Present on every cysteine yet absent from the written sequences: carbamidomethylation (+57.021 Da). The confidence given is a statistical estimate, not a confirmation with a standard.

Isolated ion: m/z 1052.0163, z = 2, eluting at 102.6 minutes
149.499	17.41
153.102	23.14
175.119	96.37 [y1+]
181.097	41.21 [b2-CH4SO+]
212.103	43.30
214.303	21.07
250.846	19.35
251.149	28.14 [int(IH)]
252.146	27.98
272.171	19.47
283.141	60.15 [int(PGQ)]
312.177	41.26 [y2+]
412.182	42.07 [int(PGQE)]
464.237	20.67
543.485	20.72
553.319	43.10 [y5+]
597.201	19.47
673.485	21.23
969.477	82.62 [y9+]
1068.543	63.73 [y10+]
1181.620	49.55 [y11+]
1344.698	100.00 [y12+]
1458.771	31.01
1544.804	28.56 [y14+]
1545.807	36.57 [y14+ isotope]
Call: M[Oxidation]PGQESIYLVGTEEGAIHR, probability 0.90
Modifications: oxidation on M1; Chemical formula: C90H143N25O31S; Precursor error: +3.7 ppm; Bonds covered: 8 of 18; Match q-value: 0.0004; Neutral mass: 2102.018 Da

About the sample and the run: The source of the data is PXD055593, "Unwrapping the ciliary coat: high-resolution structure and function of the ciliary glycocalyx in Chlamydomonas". The specimen is from Chlamydomonas reinhardtii. The sample: strain: M32; genotype: wild type; material: isolated cilia. enzyme=trypsin. Note that the data were acquired on Q Exactive HF with HCD fragmentation.